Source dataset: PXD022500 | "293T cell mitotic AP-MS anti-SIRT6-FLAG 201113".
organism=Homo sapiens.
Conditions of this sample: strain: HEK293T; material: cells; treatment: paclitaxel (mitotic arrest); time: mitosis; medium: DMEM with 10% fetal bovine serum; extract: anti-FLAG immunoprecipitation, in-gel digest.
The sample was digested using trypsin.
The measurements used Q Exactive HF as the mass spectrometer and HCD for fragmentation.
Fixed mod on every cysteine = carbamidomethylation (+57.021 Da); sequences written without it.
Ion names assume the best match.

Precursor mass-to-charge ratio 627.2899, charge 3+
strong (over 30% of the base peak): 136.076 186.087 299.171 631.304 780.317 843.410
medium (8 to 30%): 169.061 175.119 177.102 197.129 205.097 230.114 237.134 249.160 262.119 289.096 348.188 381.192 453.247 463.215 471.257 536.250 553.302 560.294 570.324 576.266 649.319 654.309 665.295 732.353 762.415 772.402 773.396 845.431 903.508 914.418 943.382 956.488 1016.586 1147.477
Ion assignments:
536.250 → y4
665.295 → y5 +E
780.317 → y6 +D
943.382 → y7 +Y
1147.477 → y9 +GF
471.257 → b4
570.324 → b5 +V
453.247 → b4-H2O
553.302 → b5-NH3
772.402 → b7-H2O
136.076 → Imm-Y
Possible identities: {"QITQVYGFYDECQTK": 0.99}
Monoisotopic mass: 1878.8458 Da | Precursor mass error: +1.1 ppm | Backbone bonds with an ion: 7 of 14 | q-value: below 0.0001 | From protein: Serine/threonine-protein phosphatase 6 catalytic subunit (PPP6C, O00743) | Residues: 118-132 | Taxon: Homo sapiens | Measured neutral mass: 1878.848 Da | Stretches of unproven order: Q1-Q4, G7-F8, C12-K15